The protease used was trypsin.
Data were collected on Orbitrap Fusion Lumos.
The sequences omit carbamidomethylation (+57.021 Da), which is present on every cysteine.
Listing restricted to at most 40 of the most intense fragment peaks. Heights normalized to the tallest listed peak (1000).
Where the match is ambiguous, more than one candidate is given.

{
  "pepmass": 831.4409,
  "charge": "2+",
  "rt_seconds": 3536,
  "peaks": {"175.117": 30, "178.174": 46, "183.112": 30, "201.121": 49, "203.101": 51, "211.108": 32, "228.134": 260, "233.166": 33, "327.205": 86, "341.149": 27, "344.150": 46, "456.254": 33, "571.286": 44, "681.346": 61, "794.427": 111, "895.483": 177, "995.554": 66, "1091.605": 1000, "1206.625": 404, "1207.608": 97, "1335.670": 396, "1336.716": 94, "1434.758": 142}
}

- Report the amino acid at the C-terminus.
  That is arginine (R).

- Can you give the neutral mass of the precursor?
  Using (m/z − 1.00728) × 2, the mass is 1660.867 Da.

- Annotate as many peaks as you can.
  175.117 (y1 +R) | 681.346 (y5) | 794.427 (y6 +L) | 895.483 (y7 +T) | 1091.605 (y9 +PV) | 1206.625 (y10 +D) | 1335.670 (y11 +E) | 1434.758 (y12 +V) | 228.134 (b2 +LN) | 327.205 (b3 +V) | 456.254 (b4 +E) | 211.108 (b2-NH3) | 183.112 (internal VT-H2O) | 201.121 (internal VT)

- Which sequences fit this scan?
  LNVEDPVTLEYITR [near certain]

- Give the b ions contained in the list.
  b2, b3 and b4.

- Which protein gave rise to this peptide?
  Proteasome subunit alpha type-7-1 (Prosalpha4, P22769), residues 98 to 111.